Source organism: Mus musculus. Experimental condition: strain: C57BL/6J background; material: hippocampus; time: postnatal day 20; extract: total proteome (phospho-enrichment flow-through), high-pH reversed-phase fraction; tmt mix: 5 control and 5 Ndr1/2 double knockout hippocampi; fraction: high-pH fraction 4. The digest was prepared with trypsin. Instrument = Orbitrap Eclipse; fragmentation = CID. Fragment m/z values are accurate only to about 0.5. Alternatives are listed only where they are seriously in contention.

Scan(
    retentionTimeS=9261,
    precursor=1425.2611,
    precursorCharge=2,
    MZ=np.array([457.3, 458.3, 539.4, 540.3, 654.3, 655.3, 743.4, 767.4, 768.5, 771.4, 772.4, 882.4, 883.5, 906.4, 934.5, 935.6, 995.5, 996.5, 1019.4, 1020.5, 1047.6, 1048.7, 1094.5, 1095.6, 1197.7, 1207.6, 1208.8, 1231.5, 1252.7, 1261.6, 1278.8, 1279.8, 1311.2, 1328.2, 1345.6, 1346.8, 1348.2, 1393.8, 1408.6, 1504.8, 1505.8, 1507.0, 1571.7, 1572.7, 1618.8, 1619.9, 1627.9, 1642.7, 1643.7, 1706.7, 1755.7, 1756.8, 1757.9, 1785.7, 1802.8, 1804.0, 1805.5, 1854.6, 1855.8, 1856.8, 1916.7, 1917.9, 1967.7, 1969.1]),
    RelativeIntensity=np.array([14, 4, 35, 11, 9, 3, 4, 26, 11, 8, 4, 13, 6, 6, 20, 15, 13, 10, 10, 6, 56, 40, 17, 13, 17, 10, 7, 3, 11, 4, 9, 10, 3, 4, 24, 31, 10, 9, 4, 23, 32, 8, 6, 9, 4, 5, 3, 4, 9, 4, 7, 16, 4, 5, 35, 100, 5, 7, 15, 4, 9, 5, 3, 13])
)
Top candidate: [+229.1629]-VQPGC[+57.0215]YLPSNPEAIVLDIDYK[+229.1629] (confidence 99%)
Elemental formula: C124[13C]8H207N27[15N]2O38S
Monoisotopic mass: 2848.5087 Da
Source protein: Phosphatidylinositol 4-kinase alpha (Pi4ka, E9Q3L2)
Residues: 1773-1793
Protein's organism: Mus musculus
Observed mass: 2848.508 Da
Order not shown by the fragments: V1-Q2, P3-C5, P8-S9, P11-E12, Y20-K21
Peak labels: b7 = 1047.6; b7 13C = 1048.7; y2 = 539.4; y14 = 1802.8; y4 = 767.4; b10 = 1345.6; y11 = 1504.8; b6 = 934.5; y7 = 1094.5; b6 13C = 935.6; b2 = 457.3; y7 13C = 1095.6; y6 = 995.5; y5 = 882.4; y4 13C = 768.5; y2 13C = 540.3; y8 = 1207.6; y6 13C = 996.5; a7 = 1019.4; y9 = 1278.8; y3 = 654.3; b5 = 771.4; y8 13C = 1208.8; a6 = 906.4; y5 13C = 883.5; b12 = 1571.7; y12 13C = 1619.9; b5 13C = 772.4; y12 = 1618.8; b13 = 1642.7; b2 13C = 458.3; a5 = 743.4; b9 = 1231.5; y3 13C = 655.3